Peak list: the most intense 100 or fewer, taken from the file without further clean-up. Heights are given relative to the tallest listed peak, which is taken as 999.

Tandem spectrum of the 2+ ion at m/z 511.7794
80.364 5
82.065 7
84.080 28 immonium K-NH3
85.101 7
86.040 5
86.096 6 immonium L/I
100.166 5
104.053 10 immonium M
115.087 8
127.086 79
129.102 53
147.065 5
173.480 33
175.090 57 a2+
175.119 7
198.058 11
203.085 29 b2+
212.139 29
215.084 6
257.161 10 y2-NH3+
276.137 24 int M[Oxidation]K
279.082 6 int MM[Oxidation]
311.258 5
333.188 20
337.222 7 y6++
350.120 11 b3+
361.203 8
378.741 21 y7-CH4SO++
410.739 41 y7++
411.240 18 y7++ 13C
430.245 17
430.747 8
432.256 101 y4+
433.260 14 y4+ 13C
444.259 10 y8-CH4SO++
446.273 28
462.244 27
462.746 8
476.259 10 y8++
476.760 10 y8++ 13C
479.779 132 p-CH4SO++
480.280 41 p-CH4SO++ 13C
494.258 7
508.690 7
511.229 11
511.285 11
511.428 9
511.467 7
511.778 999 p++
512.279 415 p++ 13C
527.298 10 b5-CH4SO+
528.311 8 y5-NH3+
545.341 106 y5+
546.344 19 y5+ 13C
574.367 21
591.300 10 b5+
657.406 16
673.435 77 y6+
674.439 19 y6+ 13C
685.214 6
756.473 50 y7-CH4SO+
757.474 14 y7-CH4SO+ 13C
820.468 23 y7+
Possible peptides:
1. AMM[Oxidation]KIGTRV (0.99)
Modified residues: oxidation on M3; Molecular formula: C42H79N13O12S2; Calculated mass: 1021.5413 Da; Precursor mass error: +2.9 ppm; Bonds covered: 5 of 8; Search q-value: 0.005; Order not shown by the fragments: G6-V9

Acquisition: Taxonomy: Homo sapiens. Recorded for this sample: run type: fraction series; strain: SK-N-MC expressing HLA-A*02:01; material: cells; health: Ewing sarcoma; treatment: interferon gamma; dose: 100 IU/mL; time: 24 h; extract: HLA class I peptides (bb7.2 immunoprecipitation); fraction: 6. The experiment did not involve protease digestion of the sample. Setup: Orbitrap Fusion, HCD.